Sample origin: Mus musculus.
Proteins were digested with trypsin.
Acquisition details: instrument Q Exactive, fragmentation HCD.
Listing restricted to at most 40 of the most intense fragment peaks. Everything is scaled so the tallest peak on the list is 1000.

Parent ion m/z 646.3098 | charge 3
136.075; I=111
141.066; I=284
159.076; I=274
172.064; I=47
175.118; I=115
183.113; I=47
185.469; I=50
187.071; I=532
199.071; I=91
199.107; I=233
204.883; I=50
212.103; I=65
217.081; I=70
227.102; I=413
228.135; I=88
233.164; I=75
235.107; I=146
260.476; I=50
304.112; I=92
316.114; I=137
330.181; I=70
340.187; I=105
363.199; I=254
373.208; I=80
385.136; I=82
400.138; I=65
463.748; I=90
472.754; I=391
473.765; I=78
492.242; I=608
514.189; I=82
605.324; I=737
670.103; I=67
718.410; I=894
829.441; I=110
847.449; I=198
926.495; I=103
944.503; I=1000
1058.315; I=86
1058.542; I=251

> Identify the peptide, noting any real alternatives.
GEESESFLNPELLETSR (confidence 99%)

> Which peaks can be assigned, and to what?
a2+ (159.08), y1+ (175.12), b2+ (187.07), int(ES-H2O) (199.07), int(PE-CO) (199.11), int(NP) (212.10), int(ES) (217.08), int(PE) (227.10), int(LN) (228.14), int(SF) (235.11), int(SES) (304.11), b3+ (316.11), int(PEL) (340.19), y3+ (363.20), b4-H2O+ (385.14), y8-H2O++ (463.75), y8++ (472.75), y4+ (492.24), y5+ (605.32), y6+ (718.41), y7-H2O+ (829.44), y7+ (847.45), y8-H2O+ (926.50), y8+ (944.50), y9+ (1058.54)

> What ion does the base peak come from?
m/z 944.503 is y8+: the last 8 residues (PELLETSR), charge 1+.

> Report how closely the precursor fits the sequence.
The computed m/z is 646.3093; the error is therefore +0.7 ppm.

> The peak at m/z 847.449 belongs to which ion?
m/z 847.449 represents y7+, namely the last 7 residues (ELLETSR), charge 1+.

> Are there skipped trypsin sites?
No missed cleavages.